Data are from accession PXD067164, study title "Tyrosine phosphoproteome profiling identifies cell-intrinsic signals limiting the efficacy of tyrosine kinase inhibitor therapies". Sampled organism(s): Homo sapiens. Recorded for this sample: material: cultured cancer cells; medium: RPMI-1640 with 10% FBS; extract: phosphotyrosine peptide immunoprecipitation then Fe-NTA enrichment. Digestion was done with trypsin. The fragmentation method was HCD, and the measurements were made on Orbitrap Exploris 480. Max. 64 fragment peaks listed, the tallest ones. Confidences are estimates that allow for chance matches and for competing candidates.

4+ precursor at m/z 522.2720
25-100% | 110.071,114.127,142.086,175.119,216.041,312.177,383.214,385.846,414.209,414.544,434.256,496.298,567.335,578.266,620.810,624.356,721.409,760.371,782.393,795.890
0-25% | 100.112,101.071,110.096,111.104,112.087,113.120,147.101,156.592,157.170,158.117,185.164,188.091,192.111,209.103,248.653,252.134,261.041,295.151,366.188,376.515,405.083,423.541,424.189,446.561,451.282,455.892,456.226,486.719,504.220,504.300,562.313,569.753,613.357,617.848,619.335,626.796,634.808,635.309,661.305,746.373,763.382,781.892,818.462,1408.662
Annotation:
- 101.071: imm(Q)
- 110.071: imm(H)
- 112.087: imm(R-17)
- 156.592: y2^2+
- 175.119: y1
- 192.111: y3^2+
- 209.103: internal AH
- 216.041: imm(Y(ph))
- 248.653: y4^2+
- 252.134: internal PPG
- 295.151: y2-17
- 312.177: y2
- 366.188: y3-17
- 383.214: y3
- 385.846: b6^3+
- 423.541: b7^3+
- 434.256: b1
- 455.892: b8^3+
- 456.226: b8^3+ 13C
- 496.298: y4
- 504.300: internal HRLP
- 562.313: b2
- 567.335: y5
- 569.753: b6-17^2+
- 578.266: b6^2+
- 619.335: b3
- 624.356: y6
- 634.808: b7^2+
- 635.309: b7^2+ 13C
- 721.409: y7
- 760.371: b10^2+
- 795.890: b11^2+
- 818.462: y8
Peptide call: (+304.21)-EQGY(+79.97)HRLPPGALAHR, probability 99%
Mods: a TMTpro tag on the N-terminus and phosphorylation on Y4 | Mass error: -0.2 ppm | Bonds covered: 12 of 14 | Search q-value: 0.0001 | Protein match: Ras and Rab interactor 1 (RIN1, Q13671) | Location: 678-692 | Precursor neutral mass: 2085.059 Da | Residues the ladder does not order: Y4-R6